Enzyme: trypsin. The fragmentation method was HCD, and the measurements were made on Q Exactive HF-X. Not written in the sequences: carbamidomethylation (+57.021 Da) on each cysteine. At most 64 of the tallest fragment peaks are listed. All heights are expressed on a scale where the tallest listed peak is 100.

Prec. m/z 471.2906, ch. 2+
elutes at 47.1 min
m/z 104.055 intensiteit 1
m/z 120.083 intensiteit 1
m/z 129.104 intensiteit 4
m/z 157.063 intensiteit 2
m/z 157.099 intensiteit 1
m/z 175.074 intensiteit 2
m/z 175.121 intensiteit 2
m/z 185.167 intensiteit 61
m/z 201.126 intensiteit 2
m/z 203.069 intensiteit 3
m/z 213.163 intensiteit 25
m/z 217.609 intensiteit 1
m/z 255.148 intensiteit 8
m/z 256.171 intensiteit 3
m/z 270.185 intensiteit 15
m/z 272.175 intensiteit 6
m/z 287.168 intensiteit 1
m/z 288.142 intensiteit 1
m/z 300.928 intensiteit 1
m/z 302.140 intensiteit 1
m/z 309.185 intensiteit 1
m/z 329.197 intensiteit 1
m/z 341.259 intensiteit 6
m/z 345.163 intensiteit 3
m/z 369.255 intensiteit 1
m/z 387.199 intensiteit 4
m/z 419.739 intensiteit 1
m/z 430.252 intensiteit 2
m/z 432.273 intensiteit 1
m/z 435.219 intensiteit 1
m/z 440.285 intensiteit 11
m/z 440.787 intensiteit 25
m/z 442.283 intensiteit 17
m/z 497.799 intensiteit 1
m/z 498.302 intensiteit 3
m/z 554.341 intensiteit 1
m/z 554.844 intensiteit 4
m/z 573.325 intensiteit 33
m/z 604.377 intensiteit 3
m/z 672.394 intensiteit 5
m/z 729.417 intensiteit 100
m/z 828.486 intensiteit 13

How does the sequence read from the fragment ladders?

Given a precursor m/z of 471.2906 and a charge of 2+, the neutral mass equals 940.567 Da.

y series | from C-terminus | start H2O + H+ (19.018):
y1 175.121: +156.103 = R
y2 272.175: +97.054 = P
y4 442.283: +170.108 = maybe A + V, or G + L/I; order not shown
y5 573.325: +131.042 = M
y6 672.394: +99.069 = V
y7 729.417: +57.023 = G
y8 828.486: +99.069 = V
MH+ exceeds the last y ion by 113.09, corresponding to L/I

b series from the N-terminal end, starting value H+ (1.007):
b2 213.163: +212.156 = maybe L/I + V; order not shown
b3 270.185: +57.022 = G
b4 369.255: +99.070 = V

Result: LVGVM[170.108]PR, incomplete where a mass is shown. L is written for L/I.

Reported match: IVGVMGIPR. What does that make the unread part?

GI accounts for the 170.108 gap (calc. 170.106).
Its calculated mass is 940.553 Da, and the precursor gives 940.567.

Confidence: 99%
What each peak is:
104.055 immonium M
129.104 internal VG-CO
157.099 internal VG
175.121 y1
185.167 a2
213.163 b2
255.148 y2-NH3
256.171 internal VGV
270.185 b3
272.175 y2
287.168 y5 2+
288.142 internal GVM
341.259 a4
345.163 internal GVMG
369.255 b4
442.283 y4
573.325 y5
672.394 y6
729.417 y7
828.486 y8